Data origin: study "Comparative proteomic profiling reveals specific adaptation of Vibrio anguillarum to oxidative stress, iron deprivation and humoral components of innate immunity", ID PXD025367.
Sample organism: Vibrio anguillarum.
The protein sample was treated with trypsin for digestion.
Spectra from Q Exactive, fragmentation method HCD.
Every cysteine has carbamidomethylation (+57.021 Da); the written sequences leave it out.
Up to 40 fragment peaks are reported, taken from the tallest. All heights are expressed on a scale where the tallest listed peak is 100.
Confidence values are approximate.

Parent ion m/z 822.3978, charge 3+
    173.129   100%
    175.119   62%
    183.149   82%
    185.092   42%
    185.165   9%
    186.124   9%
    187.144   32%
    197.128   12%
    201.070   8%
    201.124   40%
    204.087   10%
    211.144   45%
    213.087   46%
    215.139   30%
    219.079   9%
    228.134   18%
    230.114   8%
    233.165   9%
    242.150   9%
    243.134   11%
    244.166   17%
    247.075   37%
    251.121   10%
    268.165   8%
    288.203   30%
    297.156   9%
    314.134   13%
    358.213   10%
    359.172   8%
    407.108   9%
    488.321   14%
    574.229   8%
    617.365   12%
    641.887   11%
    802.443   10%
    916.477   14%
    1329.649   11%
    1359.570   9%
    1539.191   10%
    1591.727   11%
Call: MDVCPLFETLDDLNNAETVIR 90%
Chemical formula: C105H169N27O37S2
Monoisotopic mass: 2464.1614 Da
Cleavages seen: 7 of 20
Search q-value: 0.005
Protein match: Phosphoenolpyruvate carboxylase (ppc, A0AAW4BCB9)
Protein's organism: Vibrio anguillarum
Annotated peaks: 175.12 (y1) | 219.08 (a2) | 247.08 (b2) | 288.20 (y2) | 358.21 (int PLF) | 488.32 (y4) | 617.37 (y5) | 802.44 (y7) | 916.48 (y8)